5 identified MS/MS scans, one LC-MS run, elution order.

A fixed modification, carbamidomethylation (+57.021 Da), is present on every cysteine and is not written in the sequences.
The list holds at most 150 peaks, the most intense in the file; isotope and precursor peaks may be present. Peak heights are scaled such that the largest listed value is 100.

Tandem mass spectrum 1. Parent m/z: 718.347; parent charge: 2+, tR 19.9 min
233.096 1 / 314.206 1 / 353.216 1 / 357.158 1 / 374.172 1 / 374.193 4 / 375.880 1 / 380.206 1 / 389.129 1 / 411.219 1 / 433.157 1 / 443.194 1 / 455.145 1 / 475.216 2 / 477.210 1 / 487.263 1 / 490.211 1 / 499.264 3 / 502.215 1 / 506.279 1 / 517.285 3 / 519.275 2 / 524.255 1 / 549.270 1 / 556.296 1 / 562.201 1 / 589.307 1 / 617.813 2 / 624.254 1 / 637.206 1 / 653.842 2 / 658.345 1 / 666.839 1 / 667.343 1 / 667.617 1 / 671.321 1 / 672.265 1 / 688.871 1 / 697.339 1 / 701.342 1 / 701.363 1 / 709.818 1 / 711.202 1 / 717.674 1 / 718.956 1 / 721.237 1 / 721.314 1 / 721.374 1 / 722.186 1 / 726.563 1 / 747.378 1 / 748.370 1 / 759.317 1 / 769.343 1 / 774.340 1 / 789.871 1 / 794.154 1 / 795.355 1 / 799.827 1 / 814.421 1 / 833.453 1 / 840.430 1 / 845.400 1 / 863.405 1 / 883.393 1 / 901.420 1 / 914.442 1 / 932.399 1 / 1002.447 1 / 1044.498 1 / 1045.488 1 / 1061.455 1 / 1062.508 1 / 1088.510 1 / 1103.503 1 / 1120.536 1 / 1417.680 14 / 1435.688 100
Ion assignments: 233.096 -> a2; 374.172 -> b3; 374.193 -> y6 2+; 475.216 -> y8 2+; 487.263 -> b4; 499.264 -> y4-H2O; 517.285 -> y4; 747.378 -> y6; 932.399 -> y8-NH3; 1044.498 -> y9-H2O; 1045.488 -> y9-NH3; 1062.508 -> y9; 1435.688 -> prec
Putative peptide: EMILSDTEEGRR
Assignment confidence: 0.90
Next best: nothing close

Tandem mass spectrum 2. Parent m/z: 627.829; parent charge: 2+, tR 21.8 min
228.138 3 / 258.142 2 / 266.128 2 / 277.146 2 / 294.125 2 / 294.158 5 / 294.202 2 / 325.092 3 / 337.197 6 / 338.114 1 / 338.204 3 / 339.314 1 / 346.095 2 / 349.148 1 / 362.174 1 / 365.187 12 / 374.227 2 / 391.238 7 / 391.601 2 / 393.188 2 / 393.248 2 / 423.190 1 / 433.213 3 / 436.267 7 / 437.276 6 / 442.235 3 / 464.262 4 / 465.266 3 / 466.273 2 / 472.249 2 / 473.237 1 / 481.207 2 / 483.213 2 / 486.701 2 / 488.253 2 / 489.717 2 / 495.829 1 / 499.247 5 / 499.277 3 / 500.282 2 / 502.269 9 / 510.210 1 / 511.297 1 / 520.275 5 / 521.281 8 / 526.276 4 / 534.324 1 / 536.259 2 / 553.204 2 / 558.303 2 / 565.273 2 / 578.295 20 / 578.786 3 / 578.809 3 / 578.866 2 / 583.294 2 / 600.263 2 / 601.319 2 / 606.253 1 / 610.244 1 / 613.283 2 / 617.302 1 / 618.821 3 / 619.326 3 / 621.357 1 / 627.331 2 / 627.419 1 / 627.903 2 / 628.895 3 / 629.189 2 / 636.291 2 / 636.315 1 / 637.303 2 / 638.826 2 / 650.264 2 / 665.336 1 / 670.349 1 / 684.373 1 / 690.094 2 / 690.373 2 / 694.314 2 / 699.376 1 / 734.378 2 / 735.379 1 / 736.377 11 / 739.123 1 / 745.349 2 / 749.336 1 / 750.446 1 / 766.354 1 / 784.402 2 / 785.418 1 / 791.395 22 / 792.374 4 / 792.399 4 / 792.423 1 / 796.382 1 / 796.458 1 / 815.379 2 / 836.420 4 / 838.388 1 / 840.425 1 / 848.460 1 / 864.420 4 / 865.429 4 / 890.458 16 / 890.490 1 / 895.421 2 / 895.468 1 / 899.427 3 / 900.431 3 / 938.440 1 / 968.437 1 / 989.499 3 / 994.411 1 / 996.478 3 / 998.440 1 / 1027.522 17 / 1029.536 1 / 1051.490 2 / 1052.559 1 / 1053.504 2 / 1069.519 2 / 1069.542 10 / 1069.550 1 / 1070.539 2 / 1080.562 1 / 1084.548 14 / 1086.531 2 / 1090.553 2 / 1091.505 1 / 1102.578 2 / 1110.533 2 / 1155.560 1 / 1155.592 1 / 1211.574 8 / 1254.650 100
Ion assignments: 228.138 -> b3; 266.128 -> int. AGH; 294.158 -> int. GHV; 337.197 -> a4; 365.187 -> b4; 391.238 -> y3; 436.267 -> a5; 464.262 -> b5; 465.266 -> b5 iso1; 466.273 -> b5 iso2; 502.269 -> y4-H2O; 520.275 -> y4; 521.281 -> b6; 578.295 -> y11 2+; 617.302 -> y5-H2O; 618.821 -> prec-H2O 2+; 619.326 -> prec-NH3 2+; 734.378 -> y6; 735.379 -> y6 iso1; 791.395 -> y7; 792.399 -> y7 iso1; 864.420 -> b9; 865.429 -> b9 iso1; 890.458 -> y8; 1027.522 -> y9; 1084.548 -> y10; 1090.553 -> b11-H2O; 1155.592 -> y11; 1254.650 -> prec
Putative peptide: VAGHVGVDEPFK
Assignment confidence: 0.99
Next best: nothing close

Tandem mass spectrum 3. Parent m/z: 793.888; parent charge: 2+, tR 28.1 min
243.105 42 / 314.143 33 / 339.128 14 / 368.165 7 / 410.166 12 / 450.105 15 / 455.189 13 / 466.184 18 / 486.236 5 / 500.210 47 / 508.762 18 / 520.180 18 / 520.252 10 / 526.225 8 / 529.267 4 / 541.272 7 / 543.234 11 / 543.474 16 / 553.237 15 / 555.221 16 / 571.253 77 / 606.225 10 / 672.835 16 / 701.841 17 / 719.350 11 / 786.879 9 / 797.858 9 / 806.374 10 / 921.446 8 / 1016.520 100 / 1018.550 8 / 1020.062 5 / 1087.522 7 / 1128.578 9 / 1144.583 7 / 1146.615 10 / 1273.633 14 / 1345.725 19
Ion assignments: 243.105 -> b2; 314.143 -> b3; 500.210 -> b5; 508.762 -> y9 2+; 520.252 -> y4; 553.237 -> b6-H2O; 571.253 -> b6; 672.835 -> y13 2+; 719.350 -> y6; 806.374 -> y7; 921.446 -> b10-H2O; 1016.520 -> y9; 1144.583 -> y11; 1273.633 -> y12
Putative peptide: NQAEGAPLSAQDVMR
Assignment confidence: 0.99
Next best: nothing close

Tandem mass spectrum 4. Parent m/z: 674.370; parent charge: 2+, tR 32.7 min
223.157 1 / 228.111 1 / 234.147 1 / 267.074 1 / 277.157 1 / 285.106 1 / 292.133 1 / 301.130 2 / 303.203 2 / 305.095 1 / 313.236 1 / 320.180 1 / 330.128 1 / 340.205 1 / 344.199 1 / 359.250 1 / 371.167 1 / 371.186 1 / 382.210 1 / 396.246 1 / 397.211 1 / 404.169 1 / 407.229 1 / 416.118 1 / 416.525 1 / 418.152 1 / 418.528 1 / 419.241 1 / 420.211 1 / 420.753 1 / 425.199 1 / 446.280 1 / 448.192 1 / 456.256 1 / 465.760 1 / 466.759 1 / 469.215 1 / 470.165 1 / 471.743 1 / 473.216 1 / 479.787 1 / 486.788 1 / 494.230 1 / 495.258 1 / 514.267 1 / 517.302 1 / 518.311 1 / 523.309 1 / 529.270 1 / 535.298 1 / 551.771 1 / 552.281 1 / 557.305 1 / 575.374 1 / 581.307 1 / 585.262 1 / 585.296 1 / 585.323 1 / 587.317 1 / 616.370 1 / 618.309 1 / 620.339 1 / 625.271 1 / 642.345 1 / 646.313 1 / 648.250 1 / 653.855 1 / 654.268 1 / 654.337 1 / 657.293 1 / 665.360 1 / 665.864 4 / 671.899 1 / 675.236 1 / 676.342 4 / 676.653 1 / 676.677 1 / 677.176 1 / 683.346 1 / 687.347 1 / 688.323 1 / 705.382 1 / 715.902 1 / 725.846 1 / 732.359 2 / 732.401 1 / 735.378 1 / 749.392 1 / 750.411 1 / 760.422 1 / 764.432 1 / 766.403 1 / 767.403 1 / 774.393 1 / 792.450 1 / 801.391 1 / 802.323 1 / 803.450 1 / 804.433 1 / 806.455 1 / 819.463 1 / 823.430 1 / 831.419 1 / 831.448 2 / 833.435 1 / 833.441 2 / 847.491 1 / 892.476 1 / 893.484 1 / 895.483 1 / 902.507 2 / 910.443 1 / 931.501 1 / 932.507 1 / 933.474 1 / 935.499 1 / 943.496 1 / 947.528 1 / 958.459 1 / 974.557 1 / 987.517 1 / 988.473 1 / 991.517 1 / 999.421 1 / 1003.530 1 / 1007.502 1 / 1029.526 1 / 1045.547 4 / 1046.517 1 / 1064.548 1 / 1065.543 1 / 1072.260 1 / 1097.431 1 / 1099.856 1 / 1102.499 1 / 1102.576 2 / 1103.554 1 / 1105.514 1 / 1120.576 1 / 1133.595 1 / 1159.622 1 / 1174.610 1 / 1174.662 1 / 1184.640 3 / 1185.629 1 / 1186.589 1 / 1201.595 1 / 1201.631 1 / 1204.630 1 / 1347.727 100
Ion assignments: 303.203 -> y3; 313.236 -> a3; 456.256 -> b4; 465.760 -> b8 2+; 495.258 -> y9-H2O 2+; 514.267 -> b9-H2O 2+; 517.302 -> y5; 551.771 -> b10 2+; 552.281 -> y10-NH3 2+; 557.305 -> a5; 585.296 -> b5; 587.317 -> y11-H2O 2+; 616.370 -> y6; 665.360 -> prec-H2O 2+; 665.864 -> prec-NH3 2+; 732.359 -> b6; 831.448 -> b7; 892.476 -> y8; 893.484 -> y8 iso1; 1007.502 -> y9; 1045.547 -> b9; 1102.576 -> y10-H2O; 1103.554 -> y10-NH3; 1120.576 -> y10; 1174.610 -> y11-NH3; 1201.631 -> b11; 1347.727 -> prec
Putative peptide: RALDEFVVDGVK
Assignment confidence: 0.90
Next best: nothing close

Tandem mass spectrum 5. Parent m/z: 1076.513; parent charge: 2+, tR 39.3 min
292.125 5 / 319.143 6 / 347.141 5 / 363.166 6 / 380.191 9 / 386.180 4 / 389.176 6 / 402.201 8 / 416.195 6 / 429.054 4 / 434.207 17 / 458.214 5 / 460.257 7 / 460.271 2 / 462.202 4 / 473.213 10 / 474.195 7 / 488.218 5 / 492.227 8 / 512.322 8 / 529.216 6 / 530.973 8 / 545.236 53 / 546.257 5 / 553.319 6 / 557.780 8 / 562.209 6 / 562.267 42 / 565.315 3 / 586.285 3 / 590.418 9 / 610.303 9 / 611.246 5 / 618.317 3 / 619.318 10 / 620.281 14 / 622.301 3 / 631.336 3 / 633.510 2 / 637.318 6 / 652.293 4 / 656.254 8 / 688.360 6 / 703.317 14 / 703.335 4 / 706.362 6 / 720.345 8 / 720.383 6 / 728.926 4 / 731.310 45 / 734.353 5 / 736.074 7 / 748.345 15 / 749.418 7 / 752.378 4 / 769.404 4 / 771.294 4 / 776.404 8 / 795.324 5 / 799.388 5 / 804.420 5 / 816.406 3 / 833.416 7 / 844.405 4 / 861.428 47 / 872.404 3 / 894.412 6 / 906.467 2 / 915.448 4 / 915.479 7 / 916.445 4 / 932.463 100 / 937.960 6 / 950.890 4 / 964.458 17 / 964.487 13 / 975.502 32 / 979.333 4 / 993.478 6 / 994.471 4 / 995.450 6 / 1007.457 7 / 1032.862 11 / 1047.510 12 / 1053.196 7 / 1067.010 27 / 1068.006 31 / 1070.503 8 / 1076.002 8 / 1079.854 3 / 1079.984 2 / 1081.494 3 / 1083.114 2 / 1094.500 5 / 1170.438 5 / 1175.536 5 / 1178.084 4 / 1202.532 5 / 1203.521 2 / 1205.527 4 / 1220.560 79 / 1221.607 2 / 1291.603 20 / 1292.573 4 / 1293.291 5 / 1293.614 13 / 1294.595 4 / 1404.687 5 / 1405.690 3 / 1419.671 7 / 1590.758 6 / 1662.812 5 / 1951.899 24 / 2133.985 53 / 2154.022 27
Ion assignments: 363.166 -> b3; 434.207 -> int. AYQA; 460.257 -> y4; 473.213 -> b4-H2O; 474.195 -> b4-NH3; 488.218 -> int. PENF; 545.236 -> b5-NH3; 562.267 -> b5; 618.317 -> y6; 720.345 -> a6; 731.310 -> b6-NH3; 748.345 -> b6; 844.405 -> b7-NH3; 861.428 -> b7; 915.448 -> b8-NH3; 916.445 -> b8-NH3 iso1; 932.463 -> b8; 1068.006 -> prec-NH3 2+; 1202.532 -> y11-H2O; 1203.521 -> y11-NH3; 1220.560 -> y11; 1291.603 -> y12; 1404.687 -> y13; 1405.690 -> y13 iso1; 1419.671 -> b12; 1590.758 -> y14
Putative peptide: QAYQAWLAPENFDSAGQQK
Assignment confidence: 0.90
Next best: nothing close

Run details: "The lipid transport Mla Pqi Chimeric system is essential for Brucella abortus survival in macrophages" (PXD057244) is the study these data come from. The sample is from Brucella abortus. Recorded for this sample: material: cell lysate; extract: Strep-tag affinity pull-down of MpcA (MagStrep XT beads). Digestion: trypsin. Recorded on timsTOF Pro.